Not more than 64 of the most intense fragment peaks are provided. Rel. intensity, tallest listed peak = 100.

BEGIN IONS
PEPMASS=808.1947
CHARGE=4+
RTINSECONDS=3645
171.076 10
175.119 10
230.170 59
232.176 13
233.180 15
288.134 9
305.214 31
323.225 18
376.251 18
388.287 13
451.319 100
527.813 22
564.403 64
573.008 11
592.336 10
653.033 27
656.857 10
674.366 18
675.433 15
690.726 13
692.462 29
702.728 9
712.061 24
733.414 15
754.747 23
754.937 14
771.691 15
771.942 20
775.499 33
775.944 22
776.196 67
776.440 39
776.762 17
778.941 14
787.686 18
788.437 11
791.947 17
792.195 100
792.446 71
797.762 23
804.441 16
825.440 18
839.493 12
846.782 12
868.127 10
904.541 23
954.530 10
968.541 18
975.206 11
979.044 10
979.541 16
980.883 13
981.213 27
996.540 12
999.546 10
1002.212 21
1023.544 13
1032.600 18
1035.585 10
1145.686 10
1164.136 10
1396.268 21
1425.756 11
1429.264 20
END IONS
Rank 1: [+304.2071]-AMK[+304.2071]DEEK[+304.2071]M[+15.9949]ELQEM[+15.9949]QLK[+304.2071]
Assignment confidence: low
Alternative assignments: [+304.2071]-AMK[+304.2071]DEEK[+304.2071]M[+15.9949]EIQEM[+15.9949]QLK[+304.2071] (low)
Interpreted peaks (top candidate):
intact tag: 305.214
b1: 376.251
y1: 451.319
b4++: 527.813
y2: 564.403
b5++: 592.336
b6++: 656.857
b9+++: 674.366
y3-NH3: 675.433
y3: 692.462
b10+++: 712.061
b11+++: 754.747
y4-CH4SO: 775.499
precursor-CH4SO++++: 792.195
precursor-CH4SO++++ M+1: 792.446
b12+++: 797.762
y4: 839.493
y5-CH4SO: 904.541
y5: 968.541
y6-CH4SO: 1032.600
y7-CH4SO: 1145.686

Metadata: Sampled organism(s): Homo sapiens. Cleavage enzyme: trypsin. MS/MS on Orbitrap Exploris 480, fragmentation by HCD.